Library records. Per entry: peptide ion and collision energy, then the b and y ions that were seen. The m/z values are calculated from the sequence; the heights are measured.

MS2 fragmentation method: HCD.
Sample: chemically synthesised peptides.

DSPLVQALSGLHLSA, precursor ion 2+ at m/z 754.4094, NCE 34
177.087 -> 6.00 <y2>
203.066 -> 7.00 <b2>
290.171 -> 5.00 <y3>
300.119 -> 38.99 <b3>
413.203 -> 100.00 <b4>
427.230 -> 54.00 <y4>
498.777 -> 1.00 <y10²⁺>
512.271 -> 33.01 <b5>
540.314 -> 5.00 <y5>
548.311 -> 2.00 <y11²⁺>
597.336 -> 20.00 <y6>
640.330 -> 6.00 <b6>
653.380 -> 38.99 <y13²⁺>
666.370 -> 5.00 <b13²⁺>
684.367 -> 37.01 <y7>
711.367 -> 10.00 <b7>
797.452 -> 27.00 <y8>
824.451 -> 3.00 <b8>
868.489 -> 38.99 <y9>
911.483 -> 1.00 <b9>
996.547 -> 37.99 <y10>
1095.616 -> 29.00 <y11>
1208.700 -> 5.00 <y12>
1305.753 -> 2.00 <y13>

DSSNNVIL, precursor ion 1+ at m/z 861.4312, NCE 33
203.066 -> 7.00 <b2>
245.186 -> 4.00 <y2>
404.141 -> 11.00 <b4>
518.184 -> 68.02 <b5>
617.253 -> 100.00 <b6>
730.337 -> 6.00 <b7>

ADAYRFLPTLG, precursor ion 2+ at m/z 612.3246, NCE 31
187.071 -> 9.00 <b2>
189.123 -> 37.01 <y2>
258.108 -> 4.00 <b3>
290.171 -> 4.00 <y3>
362.674 -> 2.00 <b6²⁺>
387.224 -> 40.99 <y4>
419.216 -> 9.00 <b7²⁺>
467.743 -> 9.00 <b8²⁺>
518.267 -> 7.00 <b9²⁺>
577.273 -> 8.00 <b5>
724.341 -> 14.00 <b6>
803.477 -> 4.00 <y7>
837.425 -> 100.00 <b7>
966.541 -> 4.00 <y8>
1035.526 -> 56.98 <b9>
1037.578 -> 5.00 <y9>

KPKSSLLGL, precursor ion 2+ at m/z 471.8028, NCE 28
132.102 -> 28.00 <y1>
189.123 -> 87.01 <y2>
226.155 -> 9.00 <b2>
302.207 -> 13.00 <y3>
321.203 -> 4.00 <b6²⁺>
354.250 -> 3.00 <b3>
377.745 -> 18.01 <b7²⁺>
406.255 -> 10.00 <b8²⁺>
407.755 -> 3.00 <y8²⁺>
441.282 -> 1.00 <b4>
528.314 -> 3.00 <b5>
641.398 -> 54.00 <b6>
717.451 -> 7.00 <y7>
754.482 -> 100.00 <b7>
811.504 -> 37.99 <b8>
814.503 -> 42.99 <y8>

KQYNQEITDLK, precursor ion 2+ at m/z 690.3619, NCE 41
147.113 -> 100.00 <y1>
257.161 -> 24.00 <b2>
260.197 -> 100.00 <y2>
375.224 -> 24.00 <y3>
420.224 -> 12.00 <b3>
476.271 -> 37.99 <y4>
589.356 -> 16.00 <y5>
617.309 -> 2.00 <b10²⁺>
662.326 -> 8.00 <b5>
718.398 -> 6.00 <y6>
791.368 -> 20.00 <b6>
846.457 -> 4.00 <y7>
904.452 -> 4.00 <b7>
960.500 -> 8.00 <y8>
1120.527 -> 4.00 <b9>
1123.563 -> 8.00 <y9>

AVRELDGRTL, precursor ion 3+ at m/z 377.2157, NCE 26
132.102 -> 2.00 <y1>
171.113 -> 6.00 <b2>
228.632 -> 4.00 <b4²⁺>
233.150 -> 2.00 <y2>
281.153 -> 2.00 <y5²⁺>
285.174 -> 1.00 <b5²⁺>
327.214 -> 5.00 <b3>
342.687 -> 1.00 <b6²⁺>
389.251 -> 2.00 <y3>
446.272 -> 54.00 <y4>
449.249 -> 2.00 <b8²⁺>
456.257 -> 26.00 <b4>
480.267 -> 100.00 <y8²⁺>
499.773 -> 3.00 <b9²⁺>
529.801 -> 71.00 <y9²⁺>
561.299 -> 64.01 <y5>
569.341 -> 7.00 <b5>
674.383 -> 2.00 <y6>
684.367 -> 2.00 <b6>

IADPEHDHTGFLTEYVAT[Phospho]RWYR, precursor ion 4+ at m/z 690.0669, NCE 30
175.119 -> 4.00 <y1>
185.128 -> 18.01 <b2>
300.155 -> 13.00 <b3>
338.182 -> 1.00 <y2>
458.201 -> 2.00 <b8²⁺>
475.550 -> 1.00 <y10³⁺>
508.725 -> 4.00 <b9²⁺>
524.262 -> 2.00 <y3>
537.236 -> 2.00 <b10²⁺>
597.776 -> 4.00 <y8²⁺>
610.770 -> 7.00 <b11²⁺>
614.957 -> 1.00 <y14³⁺>
660.644 -> 1.00 <y15³⁺>
662.298 -> 10.00 <y9²⁺>
667.312 -> 3.00 <b12²⁺>
712.822 -> 22.00 <y10²⁺>
744.672 -> 11.00 <y17³⁺>
745.335 -> 12.00 <b19³⁺>
769.364 -> 13.00 <y11²⁺>
778.337 -> 1.00 <b7>
782.357 -> 3.00 <b14²⁺>
820.037 -> 100.00 <y19³⁺>
842.898 -> 7.00 <y12²⁺>
858.380 -> 41.99 <y20³⁺>
871.409 -> 17.00 <y13²⁺>
882.059 -> 46.00 <y21³⁺>
913.423 -> 2.00 <b16²⁺>
915.396 -> 2.00 <b8>
921.932 -> 7.00 <y14²⁺>
990.462 -> 9.00 <y15²⁺>
1039.449 -> 1.00 <b18²⁺>
1047.975 -> 4.00 <y16²⁺>
1116.505 -> 3.00 <y17²⁺>

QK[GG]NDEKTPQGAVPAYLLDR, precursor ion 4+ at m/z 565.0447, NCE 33
175.119 -> 28.00 <y1>
258.661 -> 3.00 <y4²⁺>
290.146 -> 13.00 <y2>
371.204 -> 6.00 <b2>
403.230 -> 54.98 <y3>
414.202 -> 3.00 <b10³⁺>
424.237 -> 54.98 <y7²⁺>
485.247 -> 3.00 <b3>
516.314 -> 54.98 <y4>
592.289 -> 4.00 <b9²⁺>
620.799 -> 17.00 <b10²⁺>
656.318 -> 24.00 <b11²⁺>
679.377 -> 71.00 <y5>
705.852 -> 20.00 <b12²⁺>
729.316 -> 3.00 <b5>
750.414 -> 45.00 <y6>
789.897 -> 8.00 <b14²⁺>
847.467 -> 100.00 <y7>
857.411 -> 3.00 <b6>
871.429 -> 2.00 <b15²⁺>
958.459 -> 3.00 <b7>

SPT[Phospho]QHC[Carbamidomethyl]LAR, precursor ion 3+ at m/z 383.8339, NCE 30
175.119 -> 26.00 <y1>
185.092 -> 14.00 <b2>
246.156 -> 29.00 <y2>
260.139 -> 10.00 <y4²⁺>
328.668 -> 36.01 <y5²⁺>
359.240 -> 39.99 <y3>
392.698 -> 6.00 <y6²⁺>
519.271 -> 100.00 <y4>
656.330 -> 49.00 <y5>
784.388 -> 11.00 <y6>